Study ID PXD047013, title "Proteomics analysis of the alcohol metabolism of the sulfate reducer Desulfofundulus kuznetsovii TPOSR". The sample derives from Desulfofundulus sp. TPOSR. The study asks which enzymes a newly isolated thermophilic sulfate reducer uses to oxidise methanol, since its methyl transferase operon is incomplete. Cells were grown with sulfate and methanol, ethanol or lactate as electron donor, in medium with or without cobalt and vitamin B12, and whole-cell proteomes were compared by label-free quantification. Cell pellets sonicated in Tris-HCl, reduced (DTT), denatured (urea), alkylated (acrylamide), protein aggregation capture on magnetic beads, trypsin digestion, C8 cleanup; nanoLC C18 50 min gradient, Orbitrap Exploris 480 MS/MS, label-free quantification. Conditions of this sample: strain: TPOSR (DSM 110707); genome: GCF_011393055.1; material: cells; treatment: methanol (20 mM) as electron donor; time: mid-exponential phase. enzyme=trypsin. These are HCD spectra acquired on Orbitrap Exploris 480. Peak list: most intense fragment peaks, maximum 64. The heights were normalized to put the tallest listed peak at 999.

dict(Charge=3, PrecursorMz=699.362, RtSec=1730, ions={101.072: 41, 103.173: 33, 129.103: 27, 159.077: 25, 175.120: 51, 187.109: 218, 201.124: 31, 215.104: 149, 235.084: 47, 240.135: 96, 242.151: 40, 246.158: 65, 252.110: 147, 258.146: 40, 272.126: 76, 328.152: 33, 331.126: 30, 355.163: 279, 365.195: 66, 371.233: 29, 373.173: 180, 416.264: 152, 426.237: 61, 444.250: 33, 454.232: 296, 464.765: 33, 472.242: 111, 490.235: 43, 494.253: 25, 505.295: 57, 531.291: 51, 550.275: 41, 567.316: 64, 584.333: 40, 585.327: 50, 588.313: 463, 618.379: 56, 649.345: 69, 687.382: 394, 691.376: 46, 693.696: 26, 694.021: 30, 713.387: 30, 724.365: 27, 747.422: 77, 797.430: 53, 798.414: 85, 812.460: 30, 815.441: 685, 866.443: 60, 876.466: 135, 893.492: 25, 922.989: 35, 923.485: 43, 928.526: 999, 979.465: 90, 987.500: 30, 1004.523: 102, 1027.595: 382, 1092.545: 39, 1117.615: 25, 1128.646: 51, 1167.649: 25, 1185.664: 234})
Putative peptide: NHLGQVTNDLQEEIMKAR [99%]
PTMs: none
Molecular formula: C87H146N28O30S
Intensity explained: 19%
Bond coverage: 12 of 17
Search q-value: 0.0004
Observed mass: 2095.064 Da
Specificity: one end was not made by the enzyme
Stretches of unproven order: N1-H2, G4-Q5, T7-D9, M15-K16
Peak assignments: 175.120: y1, 246.158: y2, 505.295: y4, 618.379: y5, 747.422: y6, 876.466: y7, 1004.523: y8, 1117.615: y9, 724.365: y12++, 866.443: y15++, 922.989: y16++, 252.110: b2, 365.195: b3, 550.275: b5, 649.345: b6, 979.465: b9, 490.235: b9++, 1092.545: b10, 987.500: y8-NH3, 494.253: y8-NH3++, 235.084: b2-NH3, 101.072: imm(Q), 923.485: y16++ iso1